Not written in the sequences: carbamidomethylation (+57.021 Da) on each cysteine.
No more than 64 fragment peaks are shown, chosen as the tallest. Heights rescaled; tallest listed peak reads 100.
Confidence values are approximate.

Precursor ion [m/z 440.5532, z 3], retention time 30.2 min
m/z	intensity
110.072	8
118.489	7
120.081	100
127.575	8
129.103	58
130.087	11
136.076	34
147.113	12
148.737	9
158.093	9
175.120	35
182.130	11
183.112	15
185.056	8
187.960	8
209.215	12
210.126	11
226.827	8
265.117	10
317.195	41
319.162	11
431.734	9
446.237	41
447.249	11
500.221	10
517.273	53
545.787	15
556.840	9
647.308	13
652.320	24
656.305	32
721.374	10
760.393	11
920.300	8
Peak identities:
m/z 175.120: y1+
m/z 317.195: y3+
m/z 446.237: y4+
m/z 517.273: y5+
m/z 721.374: y7+
m/z 545.787: y10++
m/z 500.221: b4+
m/z 656.305: b6+
m/z 158.093: y1-NH3+
m/z 647.308: y6-NH3+
m/z 120.081: immonium F
Peptide call: DNNRVGFAEAAR
Confidence in the match: very strong, 99%
Alternative assignments: n/a
Mods: none | Molecular formula: C54H86N20O19 | Calculated monoisotopic mass: 1318.6378 Da | Error: -0.0 ppm | Cleavages seen: 8 of 11 | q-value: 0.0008 | Protein match: Cathepsin D (CTSD, P07339) | Protein positions: 400-411 | Protein's organism: Homo sapiens | Neutral mass: 1318.638 Da

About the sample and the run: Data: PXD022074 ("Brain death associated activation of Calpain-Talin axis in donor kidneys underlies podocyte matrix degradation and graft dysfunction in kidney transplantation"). Species sampled: Homo sapiens. Sample details: run type: fraction series; material: kidney cortex biopsy, pooled; fraction: gel slice 18. The protease here was trypsin. Analysis was carried out on Q Exactive HF.